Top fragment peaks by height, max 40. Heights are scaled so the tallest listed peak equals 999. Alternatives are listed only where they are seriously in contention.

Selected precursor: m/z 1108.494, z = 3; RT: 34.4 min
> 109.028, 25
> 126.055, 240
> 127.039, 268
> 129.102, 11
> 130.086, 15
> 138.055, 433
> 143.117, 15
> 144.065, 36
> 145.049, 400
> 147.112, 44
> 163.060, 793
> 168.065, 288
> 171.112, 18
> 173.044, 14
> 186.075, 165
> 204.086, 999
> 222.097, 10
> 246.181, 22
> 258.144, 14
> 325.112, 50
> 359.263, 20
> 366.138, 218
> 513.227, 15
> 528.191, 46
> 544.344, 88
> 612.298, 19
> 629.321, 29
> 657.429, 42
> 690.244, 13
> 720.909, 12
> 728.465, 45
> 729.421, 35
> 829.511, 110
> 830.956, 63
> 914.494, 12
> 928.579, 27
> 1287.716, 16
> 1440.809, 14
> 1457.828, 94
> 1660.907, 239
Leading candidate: VASGSN[Glycan:HexNAc2Hex9]ITALGQLVK picked at isotope +1
Posterior probability: 90%
Mods: an N-glycan of composition HexNAc2Hex9 on N6; Formula: C133H228N20O76; Calculated monoisotopic mass: 3321.4591 Da; Share of listed intensity explained: 63%; Cleavages seen: 9 of 14; From protein: Brix domain-containing protein (PCOR1329_LOCUS19293, A0ABN9RF41); Neutral mass: 3322.460 Da (M+1 peak)
What each peak is:
ion	m/z
y1	147.112
y2	246.181
y3	359.263
y5	544.344
y6	657.429
y7	728.465
y8	829.511
y13	1287.716
b2	171.112
b3	258.144
b7	629.321
b10	914.494
y1-H2O	129.102
y1-NH3	130.086
b7-NH3	612.298
a2	143.117
HexNAc fragment oxonium	138.055
HexNAc fragment oxonium	144.065
HexNAc-2H2O oxonium	168.065
HexNAc-H2O oxonium	186.075
HexNAc oxonium	204.086
HexHexNAc oxonium	366.138
Hex2HexNAc oxonium	528.191
Y0++	729.421
Y1++	830.956
Y0	1457.828
Y1	1660.907

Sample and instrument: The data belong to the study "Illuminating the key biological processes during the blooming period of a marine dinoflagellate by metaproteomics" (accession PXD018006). Species: Prorocentrum donghaiense. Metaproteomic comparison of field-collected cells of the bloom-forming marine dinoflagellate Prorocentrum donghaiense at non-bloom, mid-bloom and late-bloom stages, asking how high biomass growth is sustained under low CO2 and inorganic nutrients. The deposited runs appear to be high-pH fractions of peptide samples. Conditions of this sample: material: cells (field phytoplankton); setting: coastal sea, dinoflagellate bloom area; extract: tryptic peptides, high-pH reversed-phase fraction. Digest: trypsin. Acquisition: HCD on Q Exactive HF.